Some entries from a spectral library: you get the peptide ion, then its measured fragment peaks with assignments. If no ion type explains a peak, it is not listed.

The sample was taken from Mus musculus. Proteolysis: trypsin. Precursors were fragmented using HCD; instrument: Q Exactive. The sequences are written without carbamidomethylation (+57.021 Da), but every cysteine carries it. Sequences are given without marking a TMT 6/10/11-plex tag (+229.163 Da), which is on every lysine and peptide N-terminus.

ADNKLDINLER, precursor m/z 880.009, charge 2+
112.087 7 immonium R-NH3
158.093 9 y1-NH3
175.119 66 y1
228.134 7 IN internal
230.170 100 cleaved tag
273.212 9 a1
301.208 7 b1
416.234 32 b2
417.243 7 y3
558.327 24 b6^2
644.372 75 y5
663.885 7 y9-NH3^2
671.890 16 b8^2
672.393 32 y9^2
700.420 10 DNKL internal
759.402 6 y6
792.952 6 b10^2
871.499 15 precursor-NH3^2
887.533 8 b4
1115.643 27 b6
1343.781 13 y9
Confidence in the match: 99%

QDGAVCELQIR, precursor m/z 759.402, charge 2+
101.071 10 immonium Q
133.043 9 immonium C(cam)
158.093 22 y1-NH3
175.119 63 y1
230.171 100 cleaved tag
242.150 9 LQ internal
271.177 12 y2-NH3
288.203 13 y2
290.081 20 CE internal
330.234 38 a1
358.229 40 b1
403.166 8 CEL internal
416.262 9 y3
473.256 77 b2
529.346 40 y4
530.280 17 b3
573.318 15 a4
601.314 60 b4
672.387 13 a5
700.383 39 b5
750.889 9 precursor-NH3^2
818.417 9 y6
860.413 11 b6
989.454 29 b7
1045.548 52 y9
1102.537 10 b8
Confidence in the match: 99%

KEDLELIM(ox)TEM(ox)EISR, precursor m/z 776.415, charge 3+
175.119 13 y1
230.171 16 cleaved tag
245.125 3 y2-NH3
262.151 5 y2
358.739 10 b2^2
375.235 10 y3
416.253 100 b3^2
472.796 12 b4^2
504.278 4 y4
537.317 79 b5^2
587.316 12 y5-CH4SO
593.859 49 b6^2
650.401 17 b7^2
716.357 5 y6-CH4SO
817.406 12 y7-CH4SO
831.500 7 b3
964.443 6 y8-CH4SO
1073.626 8 b5
1186.713 4 b6
Confidence in the match: 99%

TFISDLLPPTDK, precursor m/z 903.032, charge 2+
120.081 23 immonium F
230.170 93 cleaved tag
303.223 14 a1
331.218 32 b1
376.276 100 y1
411.188 14 PPTD internal
450.291 11 a2
460.276 5 b2-H2O
478.287 38 b2
491.303 11 y2
563.377 12 a3
591.372 24 b3
678.404 8 b4
689.404 22 y4
775.419 6 b5-H2O
786.457 85 y5
793.430 97 b5
878.516 5 a6
899.548 6 y6
906.514 46 b6
991.602 5 a7
1019.600 20 b7
Confidence in the match: 99%

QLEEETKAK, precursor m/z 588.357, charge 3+
230.171 100 cleaved tag
330.234 16 a1
358.229 31 b1
376.276 27 y1
402.789 4 y3^2
447.314 19 y2
453.314 16 y4^2
471.315 10 b2
517.836 8 y5^2
573.347 4 y6-H2O^2
582.355 9 y6^2
582.859 9 y6^2 13C
600.359 10 b3
658.875 4 b7^2
703.420 12 y8^2
729.400 9 b4
858.442 9 b5
Confidence in the match: 99%